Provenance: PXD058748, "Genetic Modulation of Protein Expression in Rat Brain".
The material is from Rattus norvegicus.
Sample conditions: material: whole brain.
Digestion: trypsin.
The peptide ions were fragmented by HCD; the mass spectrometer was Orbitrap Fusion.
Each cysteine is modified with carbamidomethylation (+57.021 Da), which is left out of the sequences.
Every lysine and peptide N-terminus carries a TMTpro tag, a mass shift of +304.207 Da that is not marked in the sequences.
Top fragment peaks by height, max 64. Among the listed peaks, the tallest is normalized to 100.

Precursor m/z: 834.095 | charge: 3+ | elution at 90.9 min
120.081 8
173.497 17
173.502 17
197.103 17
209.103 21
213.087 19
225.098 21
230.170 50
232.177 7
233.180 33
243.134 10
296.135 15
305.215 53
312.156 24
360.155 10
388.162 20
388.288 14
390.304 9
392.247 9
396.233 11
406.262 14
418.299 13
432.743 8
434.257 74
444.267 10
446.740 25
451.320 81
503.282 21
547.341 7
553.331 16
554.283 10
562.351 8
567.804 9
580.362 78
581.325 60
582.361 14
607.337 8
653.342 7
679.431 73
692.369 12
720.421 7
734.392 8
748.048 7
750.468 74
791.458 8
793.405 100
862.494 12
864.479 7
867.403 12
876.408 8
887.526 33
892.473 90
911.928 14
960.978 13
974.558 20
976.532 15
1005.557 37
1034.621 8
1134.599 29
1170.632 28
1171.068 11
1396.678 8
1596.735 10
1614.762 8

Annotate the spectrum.
120.081 imm(F); 197.103 internal SH-28; 209.103 internal HA; 213.087 internal PD; 225.098 internal SH; 243.134 internal LE; 296.135 internal SHA; 305.215 whole tag; 312.156 internal PDV; 360.155 internal FPD; 406.262 a1; 434.257 b1; 444.267 y5^2; 451.320 y1; 553.331 a2; 554.283 internal PDVLE; 562.351 y2-18; 580.362 y2; 581.325 b2; 679.431 y3; 750.468 y4; 793.405 b4; 864.479 a5; 887.526 y5; 892.473 b5; 974.558 y6; 1005.557 b6; 1134.599 b7

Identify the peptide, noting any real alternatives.
EFPDVLECTMSHAVEK, very strong

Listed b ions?
b1, b2, b4, b5, b6 and b7.

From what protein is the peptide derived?
Glutamate--cysteine ligase regulatory subunit (Gclm, P48508), residues 65 to 80.